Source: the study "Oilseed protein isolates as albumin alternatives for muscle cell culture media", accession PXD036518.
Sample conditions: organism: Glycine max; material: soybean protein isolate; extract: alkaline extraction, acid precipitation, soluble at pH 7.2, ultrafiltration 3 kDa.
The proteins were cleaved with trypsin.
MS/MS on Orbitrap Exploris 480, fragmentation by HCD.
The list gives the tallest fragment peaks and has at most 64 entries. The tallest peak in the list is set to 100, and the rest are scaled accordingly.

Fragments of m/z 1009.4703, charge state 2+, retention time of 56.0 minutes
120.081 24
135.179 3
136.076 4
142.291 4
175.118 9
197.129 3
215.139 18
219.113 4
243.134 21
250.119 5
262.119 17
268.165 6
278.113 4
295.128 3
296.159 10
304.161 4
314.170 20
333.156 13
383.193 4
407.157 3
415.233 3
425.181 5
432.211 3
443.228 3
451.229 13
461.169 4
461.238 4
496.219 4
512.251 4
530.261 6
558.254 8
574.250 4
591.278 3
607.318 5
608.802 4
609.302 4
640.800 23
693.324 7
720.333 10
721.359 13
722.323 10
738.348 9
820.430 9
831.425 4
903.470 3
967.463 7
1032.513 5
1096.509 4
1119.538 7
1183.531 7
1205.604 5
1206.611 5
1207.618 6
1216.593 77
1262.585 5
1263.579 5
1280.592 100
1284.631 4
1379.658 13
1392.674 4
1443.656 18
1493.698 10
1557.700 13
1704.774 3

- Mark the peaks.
  120.081 (F immonium), 136.076 (Y immonium), 175.118 (y1), 215.139 (a2), 219.113 (int. AF), 243.134 (b2), 250.119 (int. NY-CO), 262.119 (int. FN), 278.113 (int. NY), 296.159 (b3-H2O), 304.161 (y2), 314.170 (b3), 333.156 (int. AFN), 425.181 (int. FNY), 443.228 (b4-H2O), 451.229 (y3), 461.169 (int. PSEM[+15.9949]), 461.238 (b4), 496.219 (int. AFNY), 558.254 (b5-NH3), 607.318 (y5), 608.802 (y11-CH4SO^2), 609.302 (y11-CH4SO^2 iso1), 640.800 (y11^2), 720.333 (b6-H2O), 721.359 (y6), 738.348 (b6), 820.430 (y7), 903.470 (y8-CH4SO), 967.463 (y8), 1032.513 (y9-CH4SO), 1096.509 (y9), 1119.538 (y10-CH4SO), 1183.531 (y10), 1216.593 (y11-CH4SO), 1262.585 (y11-H2O), 1263.579 (y11-H2O iso1), 1280.592 (y11), 1379.658 (y12-CH4SO), 1443.656 (y12), 1493.698 (y13-CH4SO), 1557.700 (y13), 1704.774 (y14)

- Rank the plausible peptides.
  ELAFNYPSEM[+15.9949]VNGVFER
Certainty: 99%

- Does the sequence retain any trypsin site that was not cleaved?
  No missed sites.

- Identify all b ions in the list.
  b2, b3, b4 and b6.

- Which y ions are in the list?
  y1, y2, y3, y5, y6, y7, y8, y9, y10, y11, y12, y13 and y14.

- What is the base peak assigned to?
  m/z 1280.592 corresponds to y11, i.e. the last 11 residues (PSEMVNGVFER), charge 1+.